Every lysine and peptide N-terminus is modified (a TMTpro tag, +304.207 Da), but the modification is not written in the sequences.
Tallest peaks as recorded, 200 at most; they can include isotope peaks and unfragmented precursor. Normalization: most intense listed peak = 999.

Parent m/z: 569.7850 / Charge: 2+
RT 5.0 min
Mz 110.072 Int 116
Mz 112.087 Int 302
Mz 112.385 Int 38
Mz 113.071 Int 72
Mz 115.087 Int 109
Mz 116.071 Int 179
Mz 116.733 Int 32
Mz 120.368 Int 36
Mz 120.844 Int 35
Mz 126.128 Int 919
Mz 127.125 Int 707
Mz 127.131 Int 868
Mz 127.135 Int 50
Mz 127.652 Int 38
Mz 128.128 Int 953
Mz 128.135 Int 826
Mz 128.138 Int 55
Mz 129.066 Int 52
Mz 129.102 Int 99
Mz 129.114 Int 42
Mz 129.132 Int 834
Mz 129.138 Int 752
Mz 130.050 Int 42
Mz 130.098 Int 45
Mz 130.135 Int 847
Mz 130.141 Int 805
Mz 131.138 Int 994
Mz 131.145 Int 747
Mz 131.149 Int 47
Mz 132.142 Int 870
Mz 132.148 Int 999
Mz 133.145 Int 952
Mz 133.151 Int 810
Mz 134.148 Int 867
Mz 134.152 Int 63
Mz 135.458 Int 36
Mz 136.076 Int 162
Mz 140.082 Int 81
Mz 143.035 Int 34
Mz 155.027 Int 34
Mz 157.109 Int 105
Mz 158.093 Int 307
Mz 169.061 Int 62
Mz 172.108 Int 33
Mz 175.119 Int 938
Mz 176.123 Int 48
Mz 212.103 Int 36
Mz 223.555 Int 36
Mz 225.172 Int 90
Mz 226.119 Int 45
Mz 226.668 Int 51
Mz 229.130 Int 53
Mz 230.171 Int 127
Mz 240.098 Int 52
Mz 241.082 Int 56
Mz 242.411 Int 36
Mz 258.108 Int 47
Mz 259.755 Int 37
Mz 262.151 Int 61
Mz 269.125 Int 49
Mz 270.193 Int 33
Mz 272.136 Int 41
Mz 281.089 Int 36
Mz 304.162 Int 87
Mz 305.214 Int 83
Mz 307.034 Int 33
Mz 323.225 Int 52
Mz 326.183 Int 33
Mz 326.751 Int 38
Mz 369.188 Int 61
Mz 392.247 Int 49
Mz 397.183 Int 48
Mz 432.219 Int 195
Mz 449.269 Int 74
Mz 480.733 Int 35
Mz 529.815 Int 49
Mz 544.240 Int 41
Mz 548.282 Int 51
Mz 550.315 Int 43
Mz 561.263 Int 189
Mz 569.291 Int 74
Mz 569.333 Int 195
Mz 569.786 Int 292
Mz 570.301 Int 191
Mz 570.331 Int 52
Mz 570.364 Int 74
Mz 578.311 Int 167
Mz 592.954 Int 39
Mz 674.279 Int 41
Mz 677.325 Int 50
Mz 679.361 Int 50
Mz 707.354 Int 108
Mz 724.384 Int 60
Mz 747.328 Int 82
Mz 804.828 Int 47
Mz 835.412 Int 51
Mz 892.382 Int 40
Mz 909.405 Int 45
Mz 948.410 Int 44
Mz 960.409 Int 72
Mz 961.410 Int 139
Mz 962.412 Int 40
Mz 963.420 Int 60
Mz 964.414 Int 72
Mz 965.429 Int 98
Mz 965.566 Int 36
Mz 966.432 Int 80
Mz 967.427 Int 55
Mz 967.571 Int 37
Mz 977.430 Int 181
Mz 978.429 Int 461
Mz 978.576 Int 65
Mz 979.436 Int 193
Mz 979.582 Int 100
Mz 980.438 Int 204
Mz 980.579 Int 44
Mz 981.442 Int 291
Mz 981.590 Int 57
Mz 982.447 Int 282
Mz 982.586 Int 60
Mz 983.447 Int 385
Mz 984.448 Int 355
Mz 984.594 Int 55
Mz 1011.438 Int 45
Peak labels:
175.119  y_1 +R
304.162  y_2 +E
432.219  y_3 +Q
561.263  y_4 +E
747.328  y_6 +GE
392.247  b_1 +S
449.269  b_2 +G
578.311  b_3 +E
707.354  b_4 +E
835.412  b_5 +Q
157.109  y_1-H2O
158.093  y_1-NH3
544.240  y_4-NH3
550.315  a_3
679.361  a_4
569.786  parent²⁺
112.087  R-NH3 immonium
129.114  R immonium
305.214  whole tag
126.128  tag reporter
127.125  tag reporter
127.131  tag reporter
127.135  tag reporter
128.128  tag reporter
128.135  tag reporter
128.138  tag reporter
129.132  tag reporter
129.138  tag reporter
130.135  tag reporter
130.141  tag reporter
131.138  tag reporter
131.145  tag reporter
131.149  tag reporter
132.142  tag reporter
132.148  tag reporter
133.145  tag reporter
133.151  tag reporter
134.148  tag reporter
134.152  tag reporter
176.123  y_1 iso1
Interpretation: SGEEQER
Certainty: 99%
PTMs: only the fixed ones | Monoisotopic mass: 1137.5587 Da | Precursor mass error: -2.8 ppm | Matched intensity: 71% | Bonds covered: 6 of 6 | Protein's organism: Homo sapiens | Order taken from the database: none

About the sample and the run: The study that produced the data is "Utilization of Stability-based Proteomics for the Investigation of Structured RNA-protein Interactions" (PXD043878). The sample under study is from Homo sapiens. Conditions of this sample: strain: LNCaP; material: nuclear lysate. Protein cleavage by trypsin. The mass spectrometer used was Orbitrap Exploris 480, with HCD as the fragmentation method.